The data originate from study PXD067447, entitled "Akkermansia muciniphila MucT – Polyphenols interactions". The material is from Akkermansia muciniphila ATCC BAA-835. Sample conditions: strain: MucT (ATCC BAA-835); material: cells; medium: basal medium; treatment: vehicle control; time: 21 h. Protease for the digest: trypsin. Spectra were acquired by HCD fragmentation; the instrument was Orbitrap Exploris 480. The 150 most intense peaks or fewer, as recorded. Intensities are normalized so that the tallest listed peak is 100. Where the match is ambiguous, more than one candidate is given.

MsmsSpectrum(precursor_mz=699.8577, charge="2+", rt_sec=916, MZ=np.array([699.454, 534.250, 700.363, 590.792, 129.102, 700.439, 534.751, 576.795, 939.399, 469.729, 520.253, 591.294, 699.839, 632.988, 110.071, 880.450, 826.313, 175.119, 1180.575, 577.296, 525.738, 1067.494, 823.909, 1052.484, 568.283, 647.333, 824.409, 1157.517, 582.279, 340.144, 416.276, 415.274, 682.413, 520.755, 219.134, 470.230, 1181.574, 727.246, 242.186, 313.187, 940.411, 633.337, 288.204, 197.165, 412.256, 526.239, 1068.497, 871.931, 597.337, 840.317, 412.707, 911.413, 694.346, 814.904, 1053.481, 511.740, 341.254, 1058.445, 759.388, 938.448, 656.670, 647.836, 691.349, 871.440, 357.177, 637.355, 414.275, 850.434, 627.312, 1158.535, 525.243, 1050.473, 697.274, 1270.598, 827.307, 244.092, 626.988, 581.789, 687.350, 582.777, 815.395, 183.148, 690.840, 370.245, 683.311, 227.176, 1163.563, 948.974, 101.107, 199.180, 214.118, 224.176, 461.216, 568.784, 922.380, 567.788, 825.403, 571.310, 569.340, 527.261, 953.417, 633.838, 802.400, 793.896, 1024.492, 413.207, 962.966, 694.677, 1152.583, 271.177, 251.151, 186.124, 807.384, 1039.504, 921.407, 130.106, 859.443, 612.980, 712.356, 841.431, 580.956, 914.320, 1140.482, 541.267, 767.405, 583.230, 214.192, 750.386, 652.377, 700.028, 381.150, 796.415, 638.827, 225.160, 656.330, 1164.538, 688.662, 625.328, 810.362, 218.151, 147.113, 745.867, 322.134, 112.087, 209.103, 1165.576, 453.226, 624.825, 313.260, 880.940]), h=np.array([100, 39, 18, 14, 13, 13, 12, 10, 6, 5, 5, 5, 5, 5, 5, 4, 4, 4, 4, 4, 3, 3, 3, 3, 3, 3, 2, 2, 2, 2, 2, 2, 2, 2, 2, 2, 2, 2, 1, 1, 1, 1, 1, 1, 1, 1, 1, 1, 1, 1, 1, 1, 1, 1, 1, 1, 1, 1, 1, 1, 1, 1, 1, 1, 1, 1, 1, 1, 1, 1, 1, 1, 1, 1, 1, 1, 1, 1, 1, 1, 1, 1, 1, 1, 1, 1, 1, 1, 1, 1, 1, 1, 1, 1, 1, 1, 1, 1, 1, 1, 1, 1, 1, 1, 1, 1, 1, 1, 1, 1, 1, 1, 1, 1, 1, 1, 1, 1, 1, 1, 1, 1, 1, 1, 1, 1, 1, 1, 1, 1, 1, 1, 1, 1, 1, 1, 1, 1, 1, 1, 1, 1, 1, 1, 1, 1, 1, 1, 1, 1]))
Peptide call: KIVCNEHNEIIS - 99%
Formula: C59H99N17O20S
Calculated monoisotopic mass: 1397.6973 Da
Precursor mass error: +2.5 ppm
Matched intensity: 32%
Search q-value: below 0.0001
From protein: Aspartate 1-decarboxylase (panD, B2UQ48)
Protein positions: 101-112
Protein's organism: Akkermansia muciniphila
Order not shown by the fragments: C4-E6
Peaks accounted for: 101.107: a1, 110.071: Imm-H, 199.180: int(II-CO), 214.192: a2, 219.134: y2, 224.176: b2-H2O, 225.160: b2-NH3, 227.176: int(II), 242.186: b2, 244.092: int(NE), 313.260: a3, 341.254: b3, 357.177: int(NEI), 381.150: int(NEH), 412.707: b7++, 413.207: b7++ isotope, 461.216: b8-NH3++, 469.729: b8++, 470.230: b8++ isotope, 525.243: b9-H2O++, 525.738: b9-NH3++, 526.239: b9-NH3++ isotope, 534.250: b9++, 534.751: b9++ isotope, 581.789: b10-H2O++, 582.279: b10-NH3++, 582.777: b10-NH3++ isotope, 590.792: b10++, 591.294: b10++ isotope, 638.827: b11-NH3++, 647.333: b11++, 647.836: b11++ isotope, 687.350: b6, 694.346: y6-H2O, 712.356: y6, 807.384: b7-NH3, 938.448: b8, 1039.504: a9, 1050.473: b9-NH3, 1067.494: b9, 1068.497: b9 isotope, 1152.583: a10, 1157.517: y10, 1180.575: b10, 1181.574: b10 isotope, 1270.598: y11